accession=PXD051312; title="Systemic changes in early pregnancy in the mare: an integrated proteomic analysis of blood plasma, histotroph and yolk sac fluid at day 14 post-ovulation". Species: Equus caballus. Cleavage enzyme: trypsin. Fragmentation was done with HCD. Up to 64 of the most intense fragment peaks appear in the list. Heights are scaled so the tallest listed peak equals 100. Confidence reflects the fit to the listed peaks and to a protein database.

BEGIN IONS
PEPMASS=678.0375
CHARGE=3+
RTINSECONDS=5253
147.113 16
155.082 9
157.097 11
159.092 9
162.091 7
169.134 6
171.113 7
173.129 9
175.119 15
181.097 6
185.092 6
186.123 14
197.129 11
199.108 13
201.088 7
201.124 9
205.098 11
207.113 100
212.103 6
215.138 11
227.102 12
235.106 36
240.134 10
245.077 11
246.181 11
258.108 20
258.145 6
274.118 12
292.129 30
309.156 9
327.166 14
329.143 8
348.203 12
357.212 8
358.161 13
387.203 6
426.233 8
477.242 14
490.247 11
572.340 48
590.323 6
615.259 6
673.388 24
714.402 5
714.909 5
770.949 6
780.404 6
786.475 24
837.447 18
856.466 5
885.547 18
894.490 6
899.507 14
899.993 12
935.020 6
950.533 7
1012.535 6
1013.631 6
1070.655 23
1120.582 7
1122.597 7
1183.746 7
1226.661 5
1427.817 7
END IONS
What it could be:
  YAGAEIDELGKVLTPTQVK: confident
Mods: none | Molecular formula: C91H150N22O30 | Calculated monoisotopic mass: 2031.0888 Da | Precursor mass error: +0.9 ppm | Share of listed intensity explained: 68% | Cleavages seen: 14 of 18 | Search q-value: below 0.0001 | Source protein: Phosphatidylethanolamine-binding protein 1 (PEBP1, A0A9L0SYJ1) | Species: Equus caballus | Order taken from the database: A4-E5, D7-E8, P15-Q17
Explained peaks:
y1	147.113
int LG	171.113
int TP-H2O	181.097
int GK	186.123
int LT-H2O	197.129
int TP	199.108
int AE	201.088
a2	207.113
int LT	215.138
b2	235.106
int DE	245.077
y2	246.181
int GAE	258.108
b3-H2O	274.118
b3	292.129
int PTQ-H2O	309.156
int PTQ	327.166
int AGAE	329.143
y3-NH3	357.212
int EID	358.161
int PTQV	426.233
y5	572.340
y6	673.388
y13++	714.402
y13++ M+1	714.909
y14++	770.949
y7	786.475
y8	885.547
y17++	899.507
y18++	935.020
y9	1013.631
y10	1070.655
y11	1183.746
y13	1427.817